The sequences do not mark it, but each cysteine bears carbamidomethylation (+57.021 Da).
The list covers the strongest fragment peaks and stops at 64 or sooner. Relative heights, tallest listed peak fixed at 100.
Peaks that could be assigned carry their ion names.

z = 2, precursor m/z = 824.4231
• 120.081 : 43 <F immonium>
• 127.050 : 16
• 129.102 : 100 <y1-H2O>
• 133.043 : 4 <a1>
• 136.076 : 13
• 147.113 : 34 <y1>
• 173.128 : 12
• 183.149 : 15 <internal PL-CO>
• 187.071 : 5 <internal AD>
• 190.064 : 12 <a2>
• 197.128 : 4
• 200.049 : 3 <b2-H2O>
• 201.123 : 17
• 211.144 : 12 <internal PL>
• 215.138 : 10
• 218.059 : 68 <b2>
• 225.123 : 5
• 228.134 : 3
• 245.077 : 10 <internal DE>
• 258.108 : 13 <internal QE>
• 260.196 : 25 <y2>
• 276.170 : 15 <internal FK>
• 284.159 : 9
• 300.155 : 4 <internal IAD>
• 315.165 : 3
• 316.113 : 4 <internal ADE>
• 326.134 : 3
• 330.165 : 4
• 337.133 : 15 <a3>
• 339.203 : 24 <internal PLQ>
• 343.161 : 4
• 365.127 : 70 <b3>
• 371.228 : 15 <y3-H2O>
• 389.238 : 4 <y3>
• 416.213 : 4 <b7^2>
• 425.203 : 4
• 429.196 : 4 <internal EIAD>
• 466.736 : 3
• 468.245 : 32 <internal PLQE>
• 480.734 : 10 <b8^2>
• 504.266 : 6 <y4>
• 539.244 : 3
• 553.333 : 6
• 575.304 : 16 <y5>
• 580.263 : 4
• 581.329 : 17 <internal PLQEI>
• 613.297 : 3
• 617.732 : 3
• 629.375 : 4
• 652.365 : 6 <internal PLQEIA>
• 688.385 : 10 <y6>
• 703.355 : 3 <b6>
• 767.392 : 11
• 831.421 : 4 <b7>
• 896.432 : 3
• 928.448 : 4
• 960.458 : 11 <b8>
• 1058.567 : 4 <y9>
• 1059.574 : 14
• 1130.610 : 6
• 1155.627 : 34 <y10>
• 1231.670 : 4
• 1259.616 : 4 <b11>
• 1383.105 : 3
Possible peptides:
#1 CGFKPLQEIADELK (confidence 99%)
Mods: only the fixed ones; Chemical formula: C73H118N18O23S; Calculated monoisotopic mass: 1646.8338 Da; Precursor error: -1.3 ppm; Bond coverage: 12 of 13; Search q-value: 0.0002; Source protein: Mannose-6-phosphate isomerase (PMI40, P29952); Position in protein: 148-161; Taxon: Saccharomyces cerevisiae; Measured neutral mass: 1646.832 Da; Termini: one end was not made by the enzyme; Order taken from the database: C1-G2

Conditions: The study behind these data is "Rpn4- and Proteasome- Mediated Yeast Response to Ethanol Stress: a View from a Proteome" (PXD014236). Taxon: Saccharomyces cerevisiae. Experimental condition: medium: YPD. The proteins had been digested by trypsin. What were the spectra measured on? Q Exactive HF.